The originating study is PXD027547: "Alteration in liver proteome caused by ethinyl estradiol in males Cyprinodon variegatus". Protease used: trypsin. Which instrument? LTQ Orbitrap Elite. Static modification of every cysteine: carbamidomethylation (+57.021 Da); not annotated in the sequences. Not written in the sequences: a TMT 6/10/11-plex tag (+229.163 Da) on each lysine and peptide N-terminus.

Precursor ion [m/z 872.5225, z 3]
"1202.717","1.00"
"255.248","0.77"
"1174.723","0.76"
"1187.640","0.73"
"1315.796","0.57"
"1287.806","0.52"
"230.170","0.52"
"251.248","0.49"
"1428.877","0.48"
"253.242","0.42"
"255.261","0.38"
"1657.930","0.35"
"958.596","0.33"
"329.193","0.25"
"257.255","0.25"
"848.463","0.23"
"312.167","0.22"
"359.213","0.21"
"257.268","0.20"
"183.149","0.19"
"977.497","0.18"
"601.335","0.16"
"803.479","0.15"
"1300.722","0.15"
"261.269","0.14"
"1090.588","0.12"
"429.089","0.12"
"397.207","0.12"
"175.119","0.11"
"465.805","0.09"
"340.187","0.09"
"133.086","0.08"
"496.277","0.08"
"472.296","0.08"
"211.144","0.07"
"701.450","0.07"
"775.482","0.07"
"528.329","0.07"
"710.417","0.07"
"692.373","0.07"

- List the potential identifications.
  ELEKPFLLPIEGVYSIPGR
Reliability: fairly high, 90%

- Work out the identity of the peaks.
  y1+: 175.119
int LP-CO: 183.149
int LP: 211.144
whole tag: 230.170
y3-NH3+: 312.167
y3+: 329.193
int PIE: 340.187
b1+: 359.213
int PIEG: 397.207
b2+: 472.296
int PIEGV: 496.277
b5++: 528.329
b3+: 601.335
y6+: 692.373
y8+: 848.463
b4+: 958.596
y9+: 977.497
y10+: 1090.588
a6+: 1174.723
y11+: 1187.640
b6+: 1202.717
a7+: 1287.806
y12+: 1300.722
b7+: 1315.796
b8+: 1428.877
y15+: 1657.930

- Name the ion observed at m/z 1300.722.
  What appears at m/z 1300.722 is y12+, namely the last 12 residues (LPIEGVYSIPGR), charge 1+.

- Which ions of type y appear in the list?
  y1, y3, y6, y8, y9, y10, y11, y12 and y15.